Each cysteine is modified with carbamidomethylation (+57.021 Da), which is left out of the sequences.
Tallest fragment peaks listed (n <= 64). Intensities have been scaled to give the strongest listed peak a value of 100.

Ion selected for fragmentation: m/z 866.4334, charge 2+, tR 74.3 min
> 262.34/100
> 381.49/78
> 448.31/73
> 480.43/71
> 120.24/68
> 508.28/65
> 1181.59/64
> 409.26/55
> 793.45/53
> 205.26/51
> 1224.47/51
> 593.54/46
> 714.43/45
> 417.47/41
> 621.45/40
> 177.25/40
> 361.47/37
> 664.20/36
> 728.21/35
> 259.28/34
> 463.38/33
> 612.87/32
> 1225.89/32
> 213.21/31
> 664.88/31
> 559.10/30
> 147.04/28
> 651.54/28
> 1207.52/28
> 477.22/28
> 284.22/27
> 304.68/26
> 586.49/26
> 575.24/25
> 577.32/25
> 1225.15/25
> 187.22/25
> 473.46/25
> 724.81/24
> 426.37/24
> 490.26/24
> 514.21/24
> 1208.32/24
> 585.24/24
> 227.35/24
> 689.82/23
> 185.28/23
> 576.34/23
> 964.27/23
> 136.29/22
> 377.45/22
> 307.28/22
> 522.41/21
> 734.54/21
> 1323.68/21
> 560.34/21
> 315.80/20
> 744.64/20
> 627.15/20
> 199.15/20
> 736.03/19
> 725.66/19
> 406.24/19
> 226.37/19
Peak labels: [(147.04, "y1 +K"), (361.47, "y3 +VD"), (448.31, "y4 +S"), (577.32, "y5 +E"), (664.20, "y6 +S"), (793.45, "y7 +E"), (1224.47, "y10 +LFK[Carbamyl]"), (612.87, "y10 2+"), (1323.68, "y11 +V"), (205.26, "b2 +GF"), (409.26, "b4 +GF"), (508.28, "b5 +V"), (621.45, "b6 +L"), (187.22, "b2-H2O"), (490.26, "b5-H2O"), (177.25, "a2"), (262.34, "y2 or b3"), (736.03, "y12 2+ or b13 2+"), (120.24, "immonium F")]
Best match: GFGFVLFK[Carbamyl]ESESVDK, 90%
Theoretical neutral mass: 1730.8516 Da | Explained intensity: 39% | Cleavages seen: 10 of 14 | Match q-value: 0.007

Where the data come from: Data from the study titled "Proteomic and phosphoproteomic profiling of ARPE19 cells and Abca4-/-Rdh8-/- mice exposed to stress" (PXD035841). Organisms in this study: Homo sapiens and Mus musculus. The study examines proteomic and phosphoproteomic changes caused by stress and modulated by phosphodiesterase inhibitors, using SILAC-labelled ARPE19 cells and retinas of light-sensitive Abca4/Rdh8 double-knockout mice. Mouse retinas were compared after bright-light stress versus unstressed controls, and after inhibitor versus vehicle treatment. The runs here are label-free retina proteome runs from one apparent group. enzyme=trypsin. The mass spectrometer used was Orbitrap Fusion Lumos, with HCD as the fragmentation method. Fragment masses are of low resolution, good to about 0.5 m/z.